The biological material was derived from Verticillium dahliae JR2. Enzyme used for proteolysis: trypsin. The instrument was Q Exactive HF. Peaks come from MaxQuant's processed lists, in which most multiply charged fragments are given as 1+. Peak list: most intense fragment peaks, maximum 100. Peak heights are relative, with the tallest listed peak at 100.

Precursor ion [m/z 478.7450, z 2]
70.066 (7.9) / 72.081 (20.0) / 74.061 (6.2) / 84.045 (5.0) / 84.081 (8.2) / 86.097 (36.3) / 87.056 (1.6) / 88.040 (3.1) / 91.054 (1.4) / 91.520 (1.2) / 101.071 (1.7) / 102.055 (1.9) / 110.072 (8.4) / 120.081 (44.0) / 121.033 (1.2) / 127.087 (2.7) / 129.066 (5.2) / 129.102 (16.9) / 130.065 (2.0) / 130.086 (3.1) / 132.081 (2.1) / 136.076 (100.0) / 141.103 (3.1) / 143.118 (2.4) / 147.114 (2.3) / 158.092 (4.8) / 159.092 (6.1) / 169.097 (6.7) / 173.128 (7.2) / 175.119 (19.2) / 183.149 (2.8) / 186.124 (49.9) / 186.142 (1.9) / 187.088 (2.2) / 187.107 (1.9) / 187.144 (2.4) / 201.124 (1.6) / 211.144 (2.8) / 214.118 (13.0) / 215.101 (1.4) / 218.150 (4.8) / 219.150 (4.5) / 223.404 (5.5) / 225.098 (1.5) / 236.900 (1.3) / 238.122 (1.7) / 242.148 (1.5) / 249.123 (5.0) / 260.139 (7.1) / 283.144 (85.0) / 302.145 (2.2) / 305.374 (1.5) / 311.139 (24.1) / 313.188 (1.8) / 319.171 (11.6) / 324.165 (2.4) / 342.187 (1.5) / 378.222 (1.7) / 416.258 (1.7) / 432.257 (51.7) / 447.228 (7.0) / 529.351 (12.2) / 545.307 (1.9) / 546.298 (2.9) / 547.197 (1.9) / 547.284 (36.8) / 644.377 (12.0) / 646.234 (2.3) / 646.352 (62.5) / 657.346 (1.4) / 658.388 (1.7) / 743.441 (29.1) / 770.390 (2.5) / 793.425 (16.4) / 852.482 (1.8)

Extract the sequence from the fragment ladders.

The precursor, m/z 478.7450 with charge state 2+, has neutral mass 955.475 Da.

The y series goes from the C-terminus, and its starting value is water plus a proton (19.018):
y1 175.119: +156.101 = R
y3 319.171: +144.052 = maybe G + S; order not shown
y4 432.257: +113.086 = L/I
y5 547.284: +115.027 = D
y6 646.352: +99.068 = V
y7 793.425: +147.073 = F
Final y -> MH+: 163.06 = Y

These singly charged ions give only part of the sequence: YFVDL[144.052]R. Any L could be I.

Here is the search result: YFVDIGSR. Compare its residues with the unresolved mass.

GS weighs 144.053, for the gap of 144.052.
The whole peptide comes to 955.476 Da, against 955.475 measured.

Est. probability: 0.99
Explained peaks: 175.12: y1 | 319.17: y3 | 432.26: y4 | 547.28: y5 | 646.35: y6 | 793.43: y7 | 311.14: b2 | 158.09: y1-NH3 | 302.15: y3-NH3 | 283.14: a2 | 187.11: int VD-CO | 215.10: int VD | 72.08: immonium V | 86.10: immonium L/I | 88.04: immonium D | 120.08: immonium F | 136.08: immonium Y